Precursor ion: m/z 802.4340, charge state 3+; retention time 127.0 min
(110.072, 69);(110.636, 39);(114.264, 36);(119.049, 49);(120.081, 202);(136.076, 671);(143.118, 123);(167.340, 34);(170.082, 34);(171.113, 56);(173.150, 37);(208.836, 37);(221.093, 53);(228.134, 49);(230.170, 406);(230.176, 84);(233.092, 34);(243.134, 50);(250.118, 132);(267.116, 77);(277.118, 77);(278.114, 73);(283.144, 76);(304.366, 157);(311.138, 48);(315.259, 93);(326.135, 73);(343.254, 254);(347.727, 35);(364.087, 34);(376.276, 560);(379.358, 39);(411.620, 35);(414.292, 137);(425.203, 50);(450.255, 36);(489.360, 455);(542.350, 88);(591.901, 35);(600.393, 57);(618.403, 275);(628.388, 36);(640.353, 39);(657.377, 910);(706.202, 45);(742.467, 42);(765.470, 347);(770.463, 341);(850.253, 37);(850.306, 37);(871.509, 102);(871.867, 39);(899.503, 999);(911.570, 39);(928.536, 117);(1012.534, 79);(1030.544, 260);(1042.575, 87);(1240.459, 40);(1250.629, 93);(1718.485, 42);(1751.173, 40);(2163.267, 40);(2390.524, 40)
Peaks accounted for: y1 (376.276); y2 (489.360); y3 (618.403); y4 (765.470); y5 (928.536); y6 (1042.575); b1 (343.254); b2 (414.292); b3 (542.350); b4 (657.377); b5 (770.463); b6 (899.503); b7 (1030.544); b9 (1250.629); y3-H2O (600.393); b4-NH3 (640.353); b7-H2O (1012.534); a1 (315.259); a5 (742.467); a6 (871.509); int(GI-CO) (143.118); int(GI) (171.113); int(YG) (221.093); int(IN) (228.134); int(LE) (243.134); int(NY-CO) (250.118); int(FE) (277.118); int(NY) (278.114); int(YF-CO) (283.144); int(YF) (311.138); F immonium (120.081); Y immonium (136.076); tag ion (230.170)
Proposed peptide: [TMT6plex]-IAQDLEMYGINYFEIK[TMT6plex] [secure, 99%]
PTMs: a TMT 6/10/11-plex tag on the N-terminus and a TMT 6/10/11-plex tag on K16
Molecular formula: C106[13C]8H175N21[15N]2O31S
Theoretical neutral mass: 2404.2754 Da
Mass error: +2.0 ppm
Bonds covered: 14 of 15
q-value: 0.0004
Organism: Homo sapiens
Measured neutral mass: 2404.280 Da
Order not shown by the fragments: Y8-G9

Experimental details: Species: Homo sapiens. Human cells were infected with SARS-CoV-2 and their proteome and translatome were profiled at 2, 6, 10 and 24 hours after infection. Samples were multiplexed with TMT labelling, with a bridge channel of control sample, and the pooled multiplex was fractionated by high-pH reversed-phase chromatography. Recorded for this sample: run type: fraction series; material: cells; fraction: 5. Proteolytic enzyme: trypsin. Setup: Q Exactive HF, HCD.